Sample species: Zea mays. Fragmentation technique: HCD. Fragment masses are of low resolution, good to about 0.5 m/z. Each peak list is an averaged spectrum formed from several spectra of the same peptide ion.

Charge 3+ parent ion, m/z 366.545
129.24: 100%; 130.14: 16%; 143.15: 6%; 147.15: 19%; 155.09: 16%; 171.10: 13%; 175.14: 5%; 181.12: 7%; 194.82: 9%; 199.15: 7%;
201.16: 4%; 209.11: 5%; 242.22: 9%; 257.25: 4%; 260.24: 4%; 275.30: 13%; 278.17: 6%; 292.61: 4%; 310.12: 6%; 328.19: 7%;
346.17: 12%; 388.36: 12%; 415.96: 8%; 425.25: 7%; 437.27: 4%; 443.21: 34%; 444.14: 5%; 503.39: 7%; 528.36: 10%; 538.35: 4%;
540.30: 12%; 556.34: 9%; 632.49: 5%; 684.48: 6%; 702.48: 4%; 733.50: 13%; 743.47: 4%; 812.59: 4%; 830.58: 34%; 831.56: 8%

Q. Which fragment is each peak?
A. 129.24 [y1-H2O], 143.15 [a2], 147.15 [y1], 171.10 [b2], 194.82 [y3++], 257.25 [y2-H2O], 275.30 [y2], 388.36 [y3], 415.96 [y7++], 503.39 [y4], 632.49 [y5], 733.50 [y6], 830.58 [y7], 831.56 [y7 isotope]

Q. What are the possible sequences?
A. {"IGPPTEDLKK": 0.99}

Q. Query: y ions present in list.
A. y1, y2, y3, y4, y5, y6 and y7.

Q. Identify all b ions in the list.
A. b2.

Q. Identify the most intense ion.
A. mz=129.24; ion=y1-H2O; description=the last residue (K), charge 1+ after loss of water